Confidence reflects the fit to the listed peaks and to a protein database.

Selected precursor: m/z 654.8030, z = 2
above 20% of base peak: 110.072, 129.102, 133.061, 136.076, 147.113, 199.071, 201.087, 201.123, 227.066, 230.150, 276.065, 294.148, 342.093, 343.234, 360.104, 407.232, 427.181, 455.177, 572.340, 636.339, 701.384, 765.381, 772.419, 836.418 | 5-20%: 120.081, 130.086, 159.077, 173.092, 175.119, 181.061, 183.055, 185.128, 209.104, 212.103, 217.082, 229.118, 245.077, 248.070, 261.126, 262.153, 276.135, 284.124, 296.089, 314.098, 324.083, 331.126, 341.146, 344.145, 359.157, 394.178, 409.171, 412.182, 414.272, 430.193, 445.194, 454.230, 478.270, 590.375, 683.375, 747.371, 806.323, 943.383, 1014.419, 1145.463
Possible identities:
1. EDDLAEGTAIM(ox)K (prob. 99%)
Mods: oxidation on M11
Elemental formula: C53H89N13O23S
Calculated mass: 1307.5915 Da
Matched intensity: 66%
Cleavages seen: 9 of 11
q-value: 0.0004
Protein: Intermembrane lipid transfer protein Vps13 (LOC118268319, A0A9R0EA62)
Taxon: Spodoptera frugiperda
Observed mass: 1307.591 Da
Stretches of unproven order: E1-D2, G7-T8
Fragment annotation: b3-H2O (342.093); y2 (294.148); b3 (360.104); y8-CH4SO (772.419); b2-H2O (227.066); y8 (836.418); y6 (636.339); y6-CH4SO (572.340); y7-CH4SO (701.384); y7 (765.381); y3 (407.232); y1-H2O (129.102); y1 (147.113); b4-H2O (455.177); int. DL-CO (201.123); y2-CH4SO (230.150); y3-CH4SO (343.234); int. AE (201.087); y1-NH3 (130.086); y4 (478.270); a2 (217.082); y4-CH4SO (414.272); int. DL (229.118); y7-H2O (747.371); b2 (245.077); y2-H2O (276.135); int. DDL (344.145); int. TA (173.092); int. LA (185.128); int. AEGT (359.157); int. IM(ox) (261.126); int. GT (159.077)

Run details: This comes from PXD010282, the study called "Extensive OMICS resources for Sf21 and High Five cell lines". Species listed for the study: Spodoptera frugiperda and Trichoplusia ni. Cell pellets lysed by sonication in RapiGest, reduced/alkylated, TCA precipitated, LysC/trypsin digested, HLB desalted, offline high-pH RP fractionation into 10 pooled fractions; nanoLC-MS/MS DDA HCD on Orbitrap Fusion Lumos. The proteins underwent trypsin digestion. Where isotope peaks gave a fragment's charge, it was converted to its singly charged m/z.